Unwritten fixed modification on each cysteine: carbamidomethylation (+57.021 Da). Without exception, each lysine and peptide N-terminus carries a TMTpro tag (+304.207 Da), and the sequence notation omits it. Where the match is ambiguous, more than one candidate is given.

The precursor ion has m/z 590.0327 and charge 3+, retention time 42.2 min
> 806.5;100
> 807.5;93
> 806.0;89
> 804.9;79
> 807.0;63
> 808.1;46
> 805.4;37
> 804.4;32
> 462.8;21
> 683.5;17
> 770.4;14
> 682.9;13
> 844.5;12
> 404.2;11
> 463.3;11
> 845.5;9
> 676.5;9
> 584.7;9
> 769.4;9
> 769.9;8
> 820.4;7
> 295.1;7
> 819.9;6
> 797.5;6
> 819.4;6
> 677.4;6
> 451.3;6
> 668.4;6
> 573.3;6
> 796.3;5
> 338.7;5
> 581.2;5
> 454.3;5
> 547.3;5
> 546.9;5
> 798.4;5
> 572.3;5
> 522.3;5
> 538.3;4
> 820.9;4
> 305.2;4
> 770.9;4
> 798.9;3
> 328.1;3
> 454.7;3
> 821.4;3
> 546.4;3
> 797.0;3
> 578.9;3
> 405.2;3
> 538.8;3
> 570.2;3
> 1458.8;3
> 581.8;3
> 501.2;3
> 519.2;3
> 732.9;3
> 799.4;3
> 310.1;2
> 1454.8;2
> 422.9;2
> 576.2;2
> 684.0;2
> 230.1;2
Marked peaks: y(1) +K = 451.3, y(2) +A = 522.3, y(4) +PG = 676.5, y(4)^2 = 338.7, y(6) +PA = 844.5, y(6)^2 = 422.9, y(10)^2 = 682.9, b(1) +V = 404.2, b(3)^2 +HN = 328.1, b(5)^2 +LR = 462.8, b(7)^2 +PA = 546.9, b(1) M+1 = 405.2
Top candidate: VHNLRPAPGAK - high, 90%
Modifications: only the fixed ones
Elemental formula: C67[13C]14H136N20[15N]4O19
Monoisotopic mass: 1767.0765 Da
Backbone bonds with an ion: 6 of 10
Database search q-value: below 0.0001
Order not fixed by the main ion series: H2-N3, L4-R5, P6-A7, P8-G9

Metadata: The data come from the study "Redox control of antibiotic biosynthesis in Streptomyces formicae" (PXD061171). Taxonomy: Streptomyces formicae. Sample conditions: material: whole-cell biomass; medium: SFM agar; time: 5 days growth. The protein sample was treated with trypsin for digestion. Mass spectrometer Orbitrap Eclipse, fragmentation CID. Expect fragment mass errors of up to 0.5 m/z.